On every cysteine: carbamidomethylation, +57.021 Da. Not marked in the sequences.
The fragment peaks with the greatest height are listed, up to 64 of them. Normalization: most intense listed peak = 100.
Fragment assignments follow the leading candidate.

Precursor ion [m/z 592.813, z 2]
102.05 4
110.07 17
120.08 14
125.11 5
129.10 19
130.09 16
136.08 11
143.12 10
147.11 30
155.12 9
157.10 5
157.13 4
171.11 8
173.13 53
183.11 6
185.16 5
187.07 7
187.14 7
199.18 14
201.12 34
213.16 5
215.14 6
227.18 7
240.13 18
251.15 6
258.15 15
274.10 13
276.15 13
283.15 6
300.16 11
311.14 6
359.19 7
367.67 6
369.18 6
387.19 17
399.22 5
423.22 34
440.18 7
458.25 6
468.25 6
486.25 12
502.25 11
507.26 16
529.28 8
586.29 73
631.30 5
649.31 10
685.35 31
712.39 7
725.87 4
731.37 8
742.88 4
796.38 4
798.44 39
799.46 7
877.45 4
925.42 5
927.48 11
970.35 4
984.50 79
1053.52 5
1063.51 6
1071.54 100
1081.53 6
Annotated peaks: 147.11 is y1, 276.15 is y2, 423.22 is y3, 586.29 is y4, 685.35 is y5, 798.44 is y6, 927.48 is y7, 984.50 is y8, 1071.54 is y9, 201.12 is b2, 258.15 is b3, 387.19 is b4, 129.10 is y1-H2O, 130.09 is y1-NH3, 1053.52 is y9-H2O, 183.11 is b2-H2O, 240.13 is b3-H2O, 369.18 is b4-H2O, 173.13 is a2, 359.19 is a4, 185.16 is internal-LV-CO, 187.07 is internal-GE, 213.16 is internal-LV, 274.10 is internal-SGE, 283.15 is internal-YF-CO, 300.16 is internal-GEL, 311.14 is internal-YF, 399.22 is internal-GELV, 440.18 is internal-YFE, 102.05 is E immonium, 120.08 is F immonium, 136.08 is Y immonium
Potential peptides:
1. LSGELVYFEK, confident
Modified residues: none
Calculated monoisotopic mass: 1183.6125 Da
Cleavages seen: 9 of 9
Neutral mass: 1183.611 Da

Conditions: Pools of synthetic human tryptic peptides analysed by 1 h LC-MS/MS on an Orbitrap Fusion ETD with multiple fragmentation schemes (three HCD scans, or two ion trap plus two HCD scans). Sample conditions: run type: standard. Tandem mass spectra were obtained by HCD. Source: synthetic peptides.